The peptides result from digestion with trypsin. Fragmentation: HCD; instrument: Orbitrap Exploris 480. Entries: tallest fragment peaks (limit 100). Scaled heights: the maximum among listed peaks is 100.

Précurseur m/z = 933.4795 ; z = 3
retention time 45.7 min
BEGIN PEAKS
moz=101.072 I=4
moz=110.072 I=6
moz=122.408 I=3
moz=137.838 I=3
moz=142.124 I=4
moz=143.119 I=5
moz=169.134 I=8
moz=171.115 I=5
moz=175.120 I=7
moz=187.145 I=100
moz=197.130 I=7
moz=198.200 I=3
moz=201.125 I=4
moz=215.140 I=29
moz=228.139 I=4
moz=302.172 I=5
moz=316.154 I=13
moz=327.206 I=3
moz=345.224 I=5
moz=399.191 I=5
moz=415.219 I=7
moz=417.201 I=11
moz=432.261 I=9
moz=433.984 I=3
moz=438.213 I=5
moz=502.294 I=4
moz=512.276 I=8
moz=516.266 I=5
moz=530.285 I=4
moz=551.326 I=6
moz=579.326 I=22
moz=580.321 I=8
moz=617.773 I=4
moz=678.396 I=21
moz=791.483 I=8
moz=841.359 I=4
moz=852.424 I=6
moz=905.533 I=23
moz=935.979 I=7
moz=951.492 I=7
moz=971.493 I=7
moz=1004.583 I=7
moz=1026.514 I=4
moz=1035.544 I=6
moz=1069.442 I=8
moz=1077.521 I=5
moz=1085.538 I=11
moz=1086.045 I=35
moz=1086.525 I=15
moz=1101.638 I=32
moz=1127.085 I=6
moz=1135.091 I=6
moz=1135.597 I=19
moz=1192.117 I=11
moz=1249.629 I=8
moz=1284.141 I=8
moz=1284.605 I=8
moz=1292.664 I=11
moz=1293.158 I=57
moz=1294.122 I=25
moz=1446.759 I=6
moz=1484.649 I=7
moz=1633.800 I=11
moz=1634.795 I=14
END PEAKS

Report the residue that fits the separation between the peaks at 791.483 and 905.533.
The residue mass of asparagine (N) is 114.043, which matches the gap of 114.050.

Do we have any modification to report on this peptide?
No, none.

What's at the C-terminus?
R, arginine.

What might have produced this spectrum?
* TISDLVTQAHVGMDNDPVNLVFSAVR	99%

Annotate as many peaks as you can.
mz,ion
175.120,y1
345.224,y3
432.261,y4
579.326,y5
678.396,y6
791.483,y7
905.533,y8
1004.583,y9
1101.638,y10
551.326,y10 2+
1633.800,y15
1085.538,y20 2+
1135.091,y21 2+
1292.664,y24 2+
215.140,b2
302.172,b3
417.201,b4
530.285,b5
1026.514,y19-NH3 2+
1284.141,y24-NH3 2+
197.130,b2-H2O
399.191,b4-H2O
512.276,b5-H2O
187.145,a2
143.119,int(AV-CO)
171.115,int(AV)
201.125,int(IS)
316.154,int(ISD)
327.206,int(VNL)
415.219,int(SDLV)
438.213,int(TQAH)
101.072,imm. Q
110.072,imm. H
1634.795,y15 M+1

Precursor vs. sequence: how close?
Expected m/z 933.4762; deviation +3.5 ppm.

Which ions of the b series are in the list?
b2, b3, b4 and b5.

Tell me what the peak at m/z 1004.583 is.
Ion y9 is the peak at m/z 1004.583: the last 9 residues (VNLVFSAVR), charge 1+.